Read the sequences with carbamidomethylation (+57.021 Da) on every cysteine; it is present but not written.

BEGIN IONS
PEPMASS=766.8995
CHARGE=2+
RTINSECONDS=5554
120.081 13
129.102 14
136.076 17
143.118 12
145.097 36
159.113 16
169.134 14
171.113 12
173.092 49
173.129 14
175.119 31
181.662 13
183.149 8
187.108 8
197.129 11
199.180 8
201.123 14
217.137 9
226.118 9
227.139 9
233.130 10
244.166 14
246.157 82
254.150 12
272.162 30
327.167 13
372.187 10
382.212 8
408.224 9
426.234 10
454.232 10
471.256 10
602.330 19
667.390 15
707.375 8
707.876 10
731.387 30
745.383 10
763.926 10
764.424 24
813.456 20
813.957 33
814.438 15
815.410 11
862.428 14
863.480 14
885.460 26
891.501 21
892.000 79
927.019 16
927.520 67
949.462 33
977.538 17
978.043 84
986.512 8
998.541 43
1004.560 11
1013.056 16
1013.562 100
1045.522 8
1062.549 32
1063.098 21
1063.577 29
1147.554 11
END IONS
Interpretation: SLGNVLSMPAM[Oxidation]LQR - 90%
PTMs: oxidation on M11
Formula: C64H113N19O20S2
Calculated monoisotopic mass: 1531.7851 Da
Error: -0.4 ppm
Share of listed intensity explained: 21%
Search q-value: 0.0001
Taxon: Mycobacterium tuberculosis
Observed mass: 1531.784 Da
Ion assignments:
- a2, 173.129
- y1, 175.119
- b2, 201.123
- b4, 372.187
- b5-NH3, 454.232
- b5, 471.256
- y6-CH4SO, 667.390
- y6, 731.387
- y7, 862.428
- y8-CH4SO, 885.460
- y8, 949.462
- y9-CH4SO, 998.541
- y9-NH3, 1045.522
- y9, 1062.549

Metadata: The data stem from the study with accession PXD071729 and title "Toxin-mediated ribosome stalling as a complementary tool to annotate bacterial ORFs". Derived from Mycobacterium tuberculosis H37Rv. Protease: trypsin. Instrument of acquisition: Orbitrap Eclipse.